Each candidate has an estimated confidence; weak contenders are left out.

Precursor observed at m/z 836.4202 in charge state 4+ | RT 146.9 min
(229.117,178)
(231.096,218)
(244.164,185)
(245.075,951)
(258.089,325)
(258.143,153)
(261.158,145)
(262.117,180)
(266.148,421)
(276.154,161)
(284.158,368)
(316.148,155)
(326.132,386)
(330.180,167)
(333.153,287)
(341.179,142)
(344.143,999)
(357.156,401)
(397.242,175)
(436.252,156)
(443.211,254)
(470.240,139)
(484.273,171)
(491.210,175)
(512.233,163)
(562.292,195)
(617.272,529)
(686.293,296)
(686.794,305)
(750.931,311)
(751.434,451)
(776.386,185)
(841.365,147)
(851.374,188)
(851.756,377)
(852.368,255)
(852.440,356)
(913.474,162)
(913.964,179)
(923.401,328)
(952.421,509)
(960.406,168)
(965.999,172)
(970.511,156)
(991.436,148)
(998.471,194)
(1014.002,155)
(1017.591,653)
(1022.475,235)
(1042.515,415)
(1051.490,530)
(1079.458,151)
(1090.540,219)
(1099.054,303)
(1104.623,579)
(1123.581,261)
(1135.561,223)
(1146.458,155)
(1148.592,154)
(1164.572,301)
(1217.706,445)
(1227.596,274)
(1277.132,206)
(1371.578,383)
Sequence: DEVFLSVPC(cam)VLGNSGLTDVIHMTLKPDEEK (90%)
Modified residues: carbamidomethylation on C9
Elemental formula: C146H236N36O49S2
Calculated monoisotopic mass: 3341.6523 Da
Intensity explained: 41%
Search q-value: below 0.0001
Protein: L-lactate dehydrogenase (LDHA, A0A671XTK9)
Residues: 310-339
Taxon: Sparus aurata
Stretches of unproven order: D1-E2, L5-V7, P8-C9, N13-S14, G15-I20, M22-K25, P26-E28, E29-K30
Fragment matches:
245.075	b2+
258.143	y2-H2O+
266.148	int. SVP-H2O
276.154	y2+
284.158	int. SVP
316.148	a3+
326.132	b3-H2O+
341.179	int. KPD
344.143	b3+
357.156	int. VPC(cam)
397.242	int. LSVP
470.240	int. PC(cam)VL
491.210	b4+
617.272	y5+
851.756	y23+++
913.474	y16++
1014.002	y18++
1042.515	y19++
1090.540	y9+
1099.054	y20++
1148.592	y21++
1227.596	y10+
1277.132	y23++

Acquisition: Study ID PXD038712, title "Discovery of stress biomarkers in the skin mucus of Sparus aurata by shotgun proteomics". Origin (species): Sparus aurata. Sample details: material: skin mucus; treatment: hypoxia. Proteolysis: trypsin. Instrument used: Q Exactive.